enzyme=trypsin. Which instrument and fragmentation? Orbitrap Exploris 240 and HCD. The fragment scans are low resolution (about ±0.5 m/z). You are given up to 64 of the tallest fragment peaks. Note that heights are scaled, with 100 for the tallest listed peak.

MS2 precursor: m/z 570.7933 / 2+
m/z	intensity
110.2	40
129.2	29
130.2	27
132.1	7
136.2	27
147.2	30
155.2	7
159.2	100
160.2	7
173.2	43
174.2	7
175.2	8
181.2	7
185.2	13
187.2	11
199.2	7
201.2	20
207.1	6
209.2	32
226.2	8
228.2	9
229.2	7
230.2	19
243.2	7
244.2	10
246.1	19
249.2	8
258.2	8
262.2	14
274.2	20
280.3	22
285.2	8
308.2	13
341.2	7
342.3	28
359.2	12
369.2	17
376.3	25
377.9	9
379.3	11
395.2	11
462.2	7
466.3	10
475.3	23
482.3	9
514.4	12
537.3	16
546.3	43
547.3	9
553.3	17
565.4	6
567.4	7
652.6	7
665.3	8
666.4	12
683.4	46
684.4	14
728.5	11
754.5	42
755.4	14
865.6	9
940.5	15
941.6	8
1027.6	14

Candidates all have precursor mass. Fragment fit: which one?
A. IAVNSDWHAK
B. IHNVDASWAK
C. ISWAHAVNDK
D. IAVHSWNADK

It's C: ISWAHAVNDK. How many b and y ions does each candidate match? 5 for A, 5 for B, 14 for C and 5 for D.

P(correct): 99%
Annotated peaks:
* 147.2 = y1
* 262.2 = y2
* 376.3 = y3
* 475.3 = y4
* 546.3 = y5
* 683.4 = y6
* 342.3 = y6²⁺
* 754.5 = y7
* 377.9 = y7²⁺
* 940.5 = y8
* 1027.6 = y9
* 514.4 = y9²⁺
* 201.2 = b2
* 666.4 = b6
* 129.2 = y1-H2O
* 244.2 = y2-H2O
* 665.3 = y6-H2O
* 369.2 = b3-H2O
* 173.2 = a2
* 567.4 = a5
* 359.2 = a3 or y3-NH3
* 110.2 = Imm-H
* 159.2 = Imm-W
* 547.3 = y5 isotope
* 684.4 = y6 isotope
* 755.4 = y7 isotope
* 941.6 = y8 isotope